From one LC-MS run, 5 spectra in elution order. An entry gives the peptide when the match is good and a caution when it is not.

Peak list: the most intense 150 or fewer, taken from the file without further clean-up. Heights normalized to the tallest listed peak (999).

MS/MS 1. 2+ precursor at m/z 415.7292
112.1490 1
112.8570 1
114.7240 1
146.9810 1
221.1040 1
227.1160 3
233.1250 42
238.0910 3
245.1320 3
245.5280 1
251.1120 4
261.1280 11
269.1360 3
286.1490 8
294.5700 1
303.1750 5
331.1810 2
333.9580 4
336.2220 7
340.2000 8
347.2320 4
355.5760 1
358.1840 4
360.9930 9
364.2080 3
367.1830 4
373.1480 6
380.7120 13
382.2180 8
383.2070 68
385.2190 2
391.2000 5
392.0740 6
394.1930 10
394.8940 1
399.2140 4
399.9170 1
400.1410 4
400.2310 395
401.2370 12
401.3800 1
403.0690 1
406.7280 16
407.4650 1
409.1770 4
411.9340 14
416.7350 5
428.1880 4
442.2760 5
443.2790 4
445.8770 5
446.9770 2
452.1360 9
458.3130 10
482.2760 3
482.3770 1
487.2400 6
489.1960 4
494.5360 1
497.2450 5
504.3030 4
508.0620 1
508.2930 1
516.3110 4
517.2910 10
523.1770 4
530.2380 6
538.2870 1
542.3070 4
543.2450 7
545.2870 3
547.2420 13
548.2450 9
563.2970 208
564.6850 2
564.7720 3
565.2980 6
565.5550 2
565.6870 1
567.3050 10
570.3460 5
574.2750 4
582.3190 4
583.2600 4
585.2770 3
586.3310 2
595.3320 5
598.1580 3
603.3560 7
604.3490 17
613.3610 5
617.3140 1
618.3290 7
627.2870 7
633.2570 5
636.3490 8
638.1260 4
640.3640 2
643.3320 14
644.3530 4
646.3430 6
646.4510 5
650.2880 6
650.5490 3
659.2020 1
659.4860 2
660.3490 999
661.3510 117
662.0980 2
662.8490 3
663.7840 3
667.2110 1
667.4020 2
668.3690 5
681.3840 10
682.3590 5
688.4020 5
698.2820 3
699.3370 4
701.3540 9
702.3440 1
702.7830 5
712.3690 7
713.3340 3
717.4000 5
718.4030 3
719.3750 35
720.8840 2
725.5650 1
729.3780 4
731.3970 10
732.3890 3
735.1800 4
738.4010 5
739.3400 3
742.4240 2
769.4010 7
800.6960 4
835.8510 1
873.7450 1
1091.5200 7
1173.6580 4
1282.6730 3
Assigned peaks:
286.1490 y2-NH3+
303.1750 y2+
382.2180 y3-H2O+
383.2070 y3-NH3+
400.2310 y3+
401.2370 y3+ isotope
406.7280 parent-H2O++
545.2870 y4-H2O+
563.2970 y4+
643.3320 y5-NH3+
660.3490 y5+
661.3510 y5+ isotope
What it could be:
  AVPYPQR, 0.75

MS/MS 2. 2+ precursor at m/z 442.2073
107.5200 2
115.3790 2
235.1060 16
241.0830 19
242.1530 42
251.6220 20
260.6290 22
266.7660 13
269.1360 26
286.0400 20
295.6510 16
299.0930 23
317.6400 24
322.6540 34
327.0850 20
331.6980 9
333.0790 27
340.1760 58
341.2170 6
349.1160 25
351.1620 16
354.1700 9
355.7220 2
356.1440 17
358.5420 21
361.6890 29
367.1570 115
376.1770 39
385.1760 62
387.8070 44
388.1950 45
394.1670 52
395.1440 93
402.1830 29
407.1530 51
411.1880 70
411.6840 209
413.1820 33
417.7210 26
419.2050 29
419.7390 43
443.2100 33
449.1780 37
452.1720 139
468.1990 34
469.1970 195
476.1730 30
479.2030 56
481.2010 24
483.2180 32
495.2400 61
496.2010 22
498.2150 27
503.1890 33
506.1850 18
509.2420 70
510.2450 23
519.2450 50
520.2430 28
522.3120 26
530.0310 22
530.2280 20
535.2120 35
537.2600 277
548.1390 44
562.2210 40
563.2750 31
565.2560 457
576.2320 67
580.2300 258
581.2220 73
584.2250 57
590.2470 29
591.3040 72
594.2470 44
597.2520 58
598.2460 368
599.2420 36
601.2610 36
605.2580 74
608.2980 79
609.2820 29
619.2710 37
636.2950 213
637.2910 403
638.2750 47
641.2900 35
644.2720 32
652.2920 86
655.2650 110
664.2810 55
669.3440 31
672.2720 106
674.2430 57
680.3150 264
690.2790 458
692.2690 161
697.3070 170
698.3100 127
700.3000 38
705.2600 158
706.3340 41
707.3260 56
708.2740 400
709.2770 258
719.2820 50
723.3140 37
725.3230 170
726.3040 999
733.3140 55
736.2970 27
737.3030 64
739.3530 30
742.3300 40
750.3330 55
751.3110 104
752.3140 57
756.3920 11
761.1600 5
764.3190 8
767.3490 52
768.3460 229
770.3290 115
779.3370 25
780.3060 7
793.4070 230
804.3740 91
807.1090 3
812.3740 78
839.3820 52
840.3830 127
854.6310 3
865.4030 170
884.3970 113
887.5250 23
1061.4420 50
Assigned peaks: none
What it could be: no confident match

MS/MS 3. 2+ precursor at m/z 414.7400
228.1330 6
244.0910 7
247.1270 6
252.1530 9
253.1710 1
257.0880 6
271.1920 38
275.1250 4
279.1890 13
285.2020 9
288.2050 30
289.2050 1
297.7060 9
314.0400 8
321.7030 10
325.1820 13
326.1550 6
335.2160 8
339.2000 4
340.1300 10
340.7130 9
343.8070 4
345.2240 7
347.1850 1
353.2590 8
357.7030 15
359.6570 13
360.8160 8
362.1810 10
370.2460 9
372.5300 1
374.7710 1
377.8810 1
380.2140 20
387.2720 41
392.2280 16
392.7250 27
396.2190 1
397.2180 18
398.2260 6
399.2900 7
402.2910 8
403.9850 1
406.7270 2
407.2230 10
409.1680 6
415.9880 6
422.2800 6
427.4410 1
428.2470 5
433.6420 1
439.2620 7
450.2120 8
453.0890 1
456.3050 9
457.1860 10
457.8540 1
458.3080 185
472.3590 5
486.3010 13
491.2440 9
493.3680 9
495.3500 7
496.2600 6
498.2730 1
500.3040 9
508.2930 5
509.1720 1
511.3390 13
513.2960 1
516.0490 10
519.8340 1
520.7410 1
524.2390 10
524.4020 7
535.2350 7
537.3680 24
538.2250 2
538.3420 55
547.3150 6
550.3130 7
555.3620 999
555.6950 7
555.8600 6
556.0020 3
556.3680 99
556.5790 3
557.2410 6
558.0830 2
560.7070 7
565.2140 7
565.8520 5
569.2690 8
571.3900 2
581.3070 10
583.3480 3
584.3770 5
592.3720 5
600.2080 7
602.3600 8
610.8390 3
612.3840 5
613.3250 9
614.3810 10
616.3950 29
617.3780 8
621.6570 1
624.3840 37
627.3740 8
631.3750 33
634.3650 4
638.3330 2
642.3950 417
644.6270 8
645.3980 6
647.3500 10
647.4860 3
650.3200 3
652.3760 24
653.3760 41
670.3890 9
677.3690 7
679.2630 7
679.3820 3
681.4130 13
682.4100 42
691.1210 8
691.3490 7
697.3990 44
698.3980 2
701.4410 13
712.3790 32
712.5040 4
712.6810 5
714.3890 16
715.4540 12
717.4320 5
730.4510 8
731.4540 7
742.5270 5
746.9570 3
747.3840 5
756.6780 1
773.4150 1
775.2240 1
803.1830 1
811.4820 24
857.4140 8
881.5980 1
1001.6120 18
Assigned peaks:
288.2050 y2+
321.7030 y6++
370.2460 y3-NH3+
387.2720 y3+
458.3080 y4+
538.3420 y5-NH3+
555.3620 y5+
624.3840 y6-H2O+
642.3950 y6+
What it could be:
  WSPAVIR, 0.90
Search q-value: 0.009 | Stretches of unproven order: I6-R7

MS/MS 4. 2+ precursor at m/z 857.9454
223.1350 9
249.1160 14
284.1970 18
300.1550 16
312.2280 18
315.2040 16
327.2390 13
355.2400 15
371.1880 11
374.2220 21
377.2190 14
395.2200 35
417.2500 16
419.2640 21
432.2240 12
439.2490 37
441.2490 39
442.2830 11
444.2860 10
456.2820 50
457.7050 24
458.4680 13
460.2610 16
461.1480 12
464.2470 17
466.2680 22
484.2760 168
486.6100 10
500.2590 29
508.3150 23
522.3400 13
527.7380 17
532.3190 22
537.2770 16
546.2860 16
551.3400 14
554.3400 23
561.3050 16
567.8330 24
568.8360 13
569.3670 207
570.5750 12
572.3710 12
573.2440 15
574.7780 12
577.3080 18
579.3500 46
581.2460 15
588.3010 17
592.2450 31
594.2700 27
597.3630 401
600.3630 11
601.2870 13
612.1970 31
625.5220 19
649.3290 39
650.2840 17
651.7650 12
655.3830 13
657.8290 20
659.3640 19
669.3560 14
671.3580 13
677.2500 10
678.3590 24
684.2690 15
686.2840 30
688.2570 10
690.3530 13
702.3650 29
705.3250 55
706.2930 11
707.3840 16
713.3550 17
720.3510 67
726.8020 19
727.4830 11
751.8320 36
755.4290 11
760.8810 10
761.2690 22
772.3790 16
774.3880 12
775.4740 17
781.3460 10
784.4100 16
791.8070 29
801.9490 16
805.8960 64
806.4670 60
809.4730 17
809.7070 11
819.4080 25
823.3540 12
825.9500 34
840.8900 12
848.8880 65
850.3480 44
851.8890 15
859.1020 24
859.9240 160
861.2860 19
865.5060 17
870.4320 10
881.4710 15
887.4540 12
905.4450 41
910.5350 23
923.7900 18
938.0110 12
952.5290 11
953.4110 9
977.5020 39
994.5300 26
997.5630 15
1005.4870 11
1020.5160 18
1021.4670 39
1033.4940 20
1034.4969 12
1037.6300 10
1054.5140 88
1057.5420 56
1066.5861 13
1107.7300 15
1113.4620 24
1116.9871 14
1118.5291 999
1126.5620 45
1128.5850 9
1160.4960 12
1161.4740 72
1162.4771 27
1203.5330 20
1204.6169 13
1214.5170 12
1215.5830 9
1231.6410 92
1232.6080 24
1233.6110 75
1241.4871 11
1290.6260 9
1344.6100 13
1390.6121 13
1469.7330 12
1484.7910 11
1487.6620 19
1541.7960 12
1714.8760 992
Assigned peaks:
284.1970 int. GLI
300.1550 int. EGL
371.1880 b4+
374.2220 y3+
456.2820 a5+
466.2680 b5-H2O+
484.2760 b5+
569.3670 a6+
579.3500 b6-H2O+
597.3630 b6+
720.3510 y7+
819.4080 y8+
825.9500 parent-CH4SO++
1021.4670 y10+
1066.5861 b11+
1118.5291 y11+
1714.8760 parent+
What it could be:
  LAEGLIPDSVAGAM(+15.99)AQR, 0.60

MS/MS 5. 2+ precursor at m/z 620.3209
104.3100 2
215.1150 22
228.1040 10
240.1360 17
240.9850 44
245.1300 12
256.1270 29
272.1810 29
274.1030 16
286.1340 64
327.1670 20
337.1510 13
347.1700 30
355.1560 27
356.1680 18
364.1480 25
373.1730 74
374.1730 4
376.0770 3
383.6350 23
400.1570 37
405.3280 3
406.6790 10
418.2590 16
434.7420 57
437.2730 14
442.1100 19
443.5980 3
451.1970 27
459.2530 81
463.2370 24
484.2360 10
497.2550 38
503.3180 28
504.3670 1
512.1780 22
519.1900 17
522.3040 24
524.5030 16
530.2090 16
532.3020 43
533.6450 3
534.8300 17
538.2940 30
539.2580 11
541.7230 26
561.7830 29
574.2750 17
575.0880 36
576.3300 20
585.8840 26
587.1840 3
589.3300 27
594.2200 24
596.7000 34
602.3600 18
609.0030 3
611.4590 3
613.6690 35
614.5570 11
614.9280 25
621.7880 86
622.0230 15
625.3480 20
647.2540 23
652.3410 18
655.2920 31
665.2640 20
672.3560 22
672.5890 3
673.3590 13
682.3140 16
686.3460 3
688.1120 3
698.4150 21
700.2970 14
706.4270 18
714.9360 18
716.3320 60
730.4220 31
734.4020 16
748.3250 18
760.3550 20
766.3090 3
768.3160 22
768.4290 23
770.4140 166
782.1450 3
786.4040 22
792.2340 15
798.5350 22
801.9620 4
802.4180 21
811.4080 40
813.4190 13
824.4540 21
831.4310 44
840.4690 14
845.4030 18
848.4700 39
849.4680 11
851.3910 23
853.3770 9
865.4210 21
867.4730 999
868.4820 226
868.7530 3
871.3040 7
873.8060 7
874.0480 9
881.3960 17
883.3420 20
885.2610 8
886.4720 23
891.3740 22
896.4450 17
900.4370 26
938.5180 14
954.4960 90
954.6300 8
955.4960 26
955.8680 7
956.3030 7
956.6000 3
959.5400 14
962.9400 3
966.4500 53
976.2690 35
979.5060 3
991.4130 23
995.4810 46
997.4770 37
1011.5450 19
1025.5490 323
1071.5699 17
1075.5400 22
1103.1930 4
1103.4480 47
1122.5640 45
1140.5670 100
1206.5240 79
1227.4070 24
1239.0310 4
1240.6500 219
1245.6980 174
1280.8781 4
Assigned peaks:
245.1300 int. PF
256.1270 int. ASP
274.1030 int. DAS
355.1560 b4-H2O+
373.1730 b4+
374.1730 b4+ isotope
522.3040 y4+
561.7830 y10-H2O++
770.4140 y6+
813.4190 b8-H2O+
831.4310 b8+
867.4730 y7+
868.4820 y7+ isotope
900.4370 b9-H2O+
954.4960 y8+
955.4960 y8+ isotope
1025.5490 y9+
1122.5640 y10-H2O+
1140.5670 y10+
What it could be:
  VDASPFTLSFR, 0.98
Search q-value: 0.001 | Stretches of unproven order: F6-T7, S9-R11

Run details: Sampled organism(s): Phytophthora nicotianae. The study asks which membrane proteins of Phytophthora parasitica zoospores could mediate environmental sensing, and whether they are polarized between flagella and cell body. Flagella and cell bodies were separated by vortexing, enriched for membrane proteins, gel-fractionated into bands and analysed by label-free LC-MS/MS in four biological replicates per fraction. Conditions of this sample: material: zoospore cell body membrane fraction; time: zoospore stage; medium: V8 liquid medium, then 2% water agar for 7 days, zoospores released in water; extract: membrane-enriched (Mem-PER), SDS-PAGE gel band in-gel tryptic digest. Enzyme used for proteolysis: trypsin. What were the spectra measured on? timsTOF Pro.